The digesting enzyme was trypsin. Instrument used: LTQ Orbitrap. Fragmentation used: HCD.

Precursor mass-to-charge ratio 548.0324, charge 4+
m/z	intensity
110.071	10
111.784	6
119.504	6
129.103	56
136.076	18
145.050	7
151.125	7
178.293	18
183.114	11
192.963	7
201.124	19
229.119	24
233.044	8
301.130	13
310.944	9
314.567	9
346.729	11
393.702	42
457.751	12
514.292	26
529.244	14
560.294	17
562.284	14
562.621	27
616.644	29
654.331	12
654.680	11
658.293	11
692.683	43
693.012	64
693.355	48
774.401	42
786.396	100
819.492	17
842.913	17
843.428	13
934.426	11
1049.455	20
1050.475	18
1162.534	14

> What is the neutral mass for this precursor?
2188.100 Da, i.e. (m/z − 1.00728) × 4.

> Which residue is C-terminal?
R, arginine.

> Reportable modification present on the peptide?
Reportable modification: yes; carbamidomethylation on C15.

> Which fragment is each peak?
786.40 → y6
693.01 → y16^3+ M+1
693.36 → b11-18^2+
692.68 → y16^3+
774.40 → y12^2+
393.70 → y6^2+
616.64 → y14^3+
562.62 → y13^3+ M+1
514.29 → y8^2+
229.12 → b2
201.12 → a2
136.08 → immonium Y
842.91 → y13^2+
560.29 → y4
529.24 → int(DIYH)
1162.53 → b9
562.28 → y13^3+
301.13 → int(YH)
457.75 → y7^2+
654.33 → y15^3+
934.43 → b7
110.07 → immonium H

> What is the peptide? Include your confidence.
IDIYHYELDIKPEKC[Carbamidomethyl]PR, 99%

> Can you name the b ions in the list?
b2, b7 and b9.

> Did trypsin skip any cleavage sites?
Missed sites: 1, after K14.